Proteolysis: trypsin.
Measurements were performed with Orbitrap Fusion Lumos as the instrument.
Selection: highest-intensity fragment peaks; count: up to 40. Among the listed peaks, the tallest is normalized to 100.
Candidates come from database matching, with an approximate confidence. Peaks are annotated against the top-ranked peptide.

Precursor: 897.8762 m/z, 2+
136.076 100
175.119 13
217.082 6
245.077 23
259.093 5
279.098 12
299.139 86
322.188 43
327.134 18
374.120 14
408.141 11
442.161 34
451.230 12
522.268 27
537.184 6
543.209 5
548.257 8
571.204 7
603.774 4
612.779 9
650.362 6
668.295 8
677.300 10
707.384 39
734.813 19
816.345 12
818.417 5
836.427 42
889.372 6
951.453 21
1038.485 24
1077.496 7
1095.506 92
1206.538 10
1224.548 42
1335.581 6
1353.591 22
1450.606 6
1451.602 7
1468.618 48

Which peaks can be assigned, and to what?
y1 +R 175.119
y2 +F 322.188
y3 +E 451.230
y4 +A 522.268
y5 +K 650.362
y6 +G 707.384
y7 +E 836.427
y8 +D 951.453
y9 +S 1038.485
y10 +G 1095.506
y10++ 548.257
y11 +E 1224.548
y11++ 612.779
y12 +E 1353.591
y12++ 677.300
y13 +D 1468.618
y13++ 734.813
y14++ +Y 816.345
b2 +YY 327.134
b3 +D 442.161
b4 +E 571.204
y7-H2O 818.417
y10-H2O 1077.496
y11-H2O 1206.538
y11-H2O++ 603.774
y12-H2O 1335.581
y12-H2O++ 668.295
y13-H2O 1450.606
y13-NH3 1451.602
a2 299.139
a4 543.209
internal-DE-CO 217.082
internal-DE 245.077
internal-EE 259.093
internal-YD 279.098
internal-DEE 374.120
internal-YDE 408.141
internal-YDEE 537.184
imm. Y 136.076

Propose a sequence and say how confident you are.
YYDEEGSDEGKAEFR, confident

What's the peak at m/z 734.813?
m/z 734.813: y13++, the last 13 residues (DEEGSDEGKAEFR), charge 2+.